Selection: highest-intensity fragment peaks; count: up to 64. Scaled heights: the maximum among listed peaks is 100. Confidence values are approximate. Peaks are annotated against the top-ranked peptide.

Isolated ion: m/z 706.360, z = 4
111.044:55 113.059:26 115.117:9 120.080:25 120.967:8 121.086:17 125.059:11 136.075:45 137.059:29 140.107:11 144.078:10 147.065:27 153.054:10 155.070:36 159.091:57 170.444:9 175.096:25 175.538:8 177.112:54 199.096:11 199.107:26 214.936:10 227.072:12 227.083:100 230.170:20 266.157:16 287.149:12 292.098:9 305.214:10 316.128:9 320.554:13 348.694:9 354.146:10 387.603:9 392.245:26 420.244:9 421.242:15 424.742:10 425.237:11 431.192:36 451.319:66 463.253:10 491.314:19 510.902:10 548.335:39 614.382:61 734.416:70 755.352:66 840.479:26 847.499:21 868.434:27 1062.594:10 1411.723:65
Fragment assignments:
- 451.319: y1 +K(tmtpro)
- 614.382: y2 +Y
- 840.479: y4 +PE
- 392.245: b1 +(tmtpro)-S
- 491.314: b2 +V
- 548.335: b3 +G
- 734.416: b4 +W
- 847.499: b5 +I
- 1062.594: b7 +SQ
- 136.075: Y immonium
- 159.091: W immonium
- 305.214: tag ion
Rank 1: (tmtpro)-SVGWISQWEEM(ox)ITDPEYK(tmtpro) 99%
Theoretical neutral mass: 2821.4130 Da; Explained intensity: 33%; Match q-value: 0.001

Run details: Protease for the digest: trypsin. What were the spectra measured on? Orbitrap Exploris 480. The peak lists were processed by MaxQuant, which moves fragments of known charge to their 1+ m/z.